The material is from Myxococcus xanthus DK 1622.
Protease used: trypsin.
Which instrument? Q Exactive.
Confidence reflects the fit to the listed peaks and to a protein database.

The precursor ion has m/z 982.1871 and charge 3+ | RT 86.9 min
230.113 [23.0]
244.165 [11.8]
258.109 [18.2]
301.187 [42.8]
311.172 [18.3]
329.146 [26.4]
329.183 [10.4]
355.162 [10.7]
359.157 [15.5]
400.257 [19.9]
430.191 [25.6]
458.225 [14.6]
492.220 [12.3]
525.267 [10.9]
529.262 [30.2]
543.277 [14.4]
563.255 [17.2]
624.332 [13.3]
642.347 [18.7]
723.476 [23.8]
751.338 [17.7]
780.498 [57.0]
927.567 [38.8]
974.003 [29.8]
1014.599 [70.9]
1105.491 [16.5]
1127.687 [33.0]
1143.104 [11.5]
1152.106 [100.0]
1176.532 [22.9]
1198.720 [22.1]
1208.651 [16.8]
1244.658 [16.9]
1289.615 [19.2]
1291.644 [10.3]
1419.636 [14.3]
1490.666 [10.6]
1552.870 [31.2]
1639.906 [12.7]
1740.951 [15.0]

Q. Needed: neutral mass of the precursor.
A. M = (m/z − 1.00728) × 3 = 2943.539 Da.

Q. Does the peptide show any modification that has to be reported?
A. No reportable modification.

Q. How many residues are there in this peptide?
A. Its length is 29 residues.

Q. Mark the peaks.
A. 244.165 y2 | 301.187 y3 | 400.257 y4 | 723.476 y7 | 780.498 y8 | 927.567 y9 | 1014.599 y10 | 1127.687 y11 | 1198.720 y12 | 1552.870 y15 | 1639.906 y16 | 1740.951 y17 | 1152.106 y23 2+ | 1208.651 y24 2+ | 329.183 b3 | 458.225 b4 | 529.262 b5 | 642.347 b6 | 1143.104 y23-H2O 2+ | 311.172 b3-H2O | 624.332 b6-H2O | 230.113 int. TQ | 258.109 int. QE | 329.146 int. QEA | 355.162 int. PEQ | 359.157 int. TQE | 430.191 int. TQEA | 492.220 int. PAEGH | 563.255 int. PAEGHA

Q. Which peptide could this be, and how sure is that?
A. VTQEALPAEGHATSPEQALSFGPLLVGPK
Confidence: almost certain, 99%
Not ruled out: none

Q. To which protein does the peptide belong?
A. Polyketide/non-ribosomal peptide synthetase (MXAN_2798, Q1D8K8), residues 1051 to 1079.